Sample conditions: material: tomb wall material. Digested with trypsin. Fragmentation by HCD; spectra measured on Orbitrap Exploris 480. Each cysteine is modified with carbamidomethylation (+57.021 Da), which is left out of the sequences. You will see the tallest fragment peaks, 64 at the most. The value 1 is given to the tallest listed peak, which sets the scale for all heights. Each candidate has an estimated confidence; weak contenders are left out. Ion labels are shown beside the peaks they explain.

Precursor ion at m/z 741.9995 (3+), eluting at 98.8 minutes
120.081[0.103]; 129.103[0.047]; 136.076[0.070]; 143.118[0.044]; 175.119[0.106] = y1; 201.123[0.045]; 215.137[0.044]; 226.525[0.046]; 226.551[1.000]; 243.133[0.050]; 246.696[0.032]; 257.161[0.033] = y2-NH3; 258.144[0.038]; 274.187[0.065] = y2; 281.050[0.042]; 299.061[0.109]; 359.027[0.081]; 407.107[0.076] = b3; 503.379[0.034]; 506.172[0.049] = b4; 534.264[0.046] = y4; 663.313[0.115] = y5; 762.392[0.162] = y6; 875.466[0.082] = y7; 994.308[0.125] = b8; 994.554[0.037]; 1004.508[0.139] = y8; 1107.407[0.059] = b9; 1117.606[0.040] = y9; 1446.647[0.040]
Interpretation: CDMVDDEELIELVEMEVR
Estimated probability: 99%
Molecular formula: C91H150N22O36S3
Theoretical neutral mass: 2222.9745 Da
Error: +1.0 ppm
Cleavages seen: 11 of 17
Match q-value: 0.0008
Observed mass: 2222.977 Da